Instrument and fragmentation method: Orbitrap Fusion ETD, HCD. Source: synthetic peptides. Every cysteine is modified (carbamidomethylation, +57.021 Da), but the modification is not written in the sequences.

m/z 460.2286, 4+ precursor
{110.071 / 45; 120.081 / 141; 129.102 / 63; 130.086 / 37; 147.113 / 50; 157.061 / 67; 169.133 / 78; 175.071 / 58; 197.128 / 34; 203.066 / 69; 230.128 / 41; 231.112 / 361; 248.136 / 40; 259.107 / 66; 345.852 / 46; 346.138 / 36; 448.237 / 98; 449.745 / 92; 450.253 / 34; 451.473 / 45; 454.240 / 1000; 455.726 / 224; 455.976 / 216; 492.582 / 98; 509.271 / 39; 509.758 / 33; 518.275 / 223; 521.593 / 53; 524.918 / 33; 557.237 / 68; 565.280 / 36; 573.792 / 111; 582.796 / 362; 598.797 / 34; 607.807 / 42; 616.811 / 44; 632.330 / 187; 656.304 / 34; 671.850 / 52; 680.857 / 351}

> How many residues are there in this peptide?
16 residues.

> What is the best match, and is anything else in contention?
QFSDPVEHGQRHTATK, probability 99%

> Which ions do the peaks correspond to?
* 147.113 = y1
* 449.745 = y8++
* 518.275 = y9++
* 345.852 = y9+++
* 582.796 = y10++
* 632.330 = y11++
* 680.857 = y12++
* 454.240 = y12+++
* 492.582 = y13+++
* 521.593 = y14+++
* 129.102 = y1-H2O
* 130.086 = y1-NH3
* 509.271 = y9-H2O++
* 509.758 = y9-NH3++
* 573.792 = y10-H2O++
* 671.850 = y12-H2O++
* 259.107 = b2-NH3
* 346.138 = b3-NH3
* 557.237 = b5-H2O
* 656.304 = b6-H2O
* 248.136 = a2
* 455.726 = parent-H2O++++
* 455.976 = parent-NH3++++
* 169.133 = internal-PV-CO
* 175.071 = internal-SD-CO
* 197.128 = internal-PV
* 203.066 = internal-SD
* 110.071 = immonium H
* 120.081 = immonium F
* 450.253 = y8++ isotope

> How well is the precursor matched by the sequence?
A theoretical m/z of 460.2290 puts the error at -0.8 ppm.

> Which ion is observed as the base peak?
The signal at m/z 454.240 corresponds to y12+++, namely the last 12 residues (PVEHGQRHTATK), charge 3+.